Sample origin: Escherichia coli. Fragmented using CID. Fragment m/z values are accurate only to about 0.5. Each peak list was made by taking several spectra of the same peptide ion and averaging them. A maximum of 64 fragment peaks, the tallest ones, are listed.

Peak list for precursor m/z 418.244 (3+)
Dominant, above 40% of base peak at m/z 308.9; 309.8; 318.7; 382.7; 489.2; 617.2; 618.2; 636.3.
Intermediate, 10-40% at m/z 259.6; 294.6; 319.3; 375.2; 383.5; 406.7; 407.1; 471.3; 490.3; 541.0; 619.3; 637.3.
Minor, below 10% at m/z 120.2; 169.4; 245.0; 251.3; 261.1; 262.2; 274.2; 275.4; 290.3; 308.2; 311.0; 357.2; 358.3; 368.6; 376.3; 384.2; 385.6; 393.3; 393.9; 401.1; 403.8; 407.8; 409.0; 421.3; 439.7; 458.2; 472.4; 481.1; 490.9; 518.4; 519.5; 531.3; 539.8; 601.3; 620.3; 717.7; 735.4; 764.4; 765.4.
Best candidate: HLGLPVFNTVR
Estimated confidence: very strong, 99%
Alternatives: n/a
Modified residues: none
Molecular formula: C58H93N17O14
Monoisotopic mass: 1251.7088 Da
Intensity explained: 63%
From protein: Succinate--CoA ligase [ADP-forming] subunit alpha (sucD, P0AGE9)
Position in protein: 48-58
Protein's organism: Escherichia coli
Order taken from the database: H1-G3
Matched peaks: y2 +VR 274.2 | y3 +T 375.2 | y4 +N 489.2 | y5 +F 636.3 | y5++ 318.7 | y6 +V 735.4 | b3 +HLG 308.2 | b4 +L 421.3 | b5 +P 518.4 | b5++ 259.6 | b6 +V 617.2 | b6++ 308.9 | b7 +F 764.4 | b7++ 382.7 | b8++ +N 439.7 | b10++ +TV 539.8 | y4-H2O 471.3 | imm. F 120.2 | y3 M+1 376.3 | y4-H2O M+1 472.4 | b5 M+1 519.5 | y5 M+1 637.3 | b7 M+1 765.4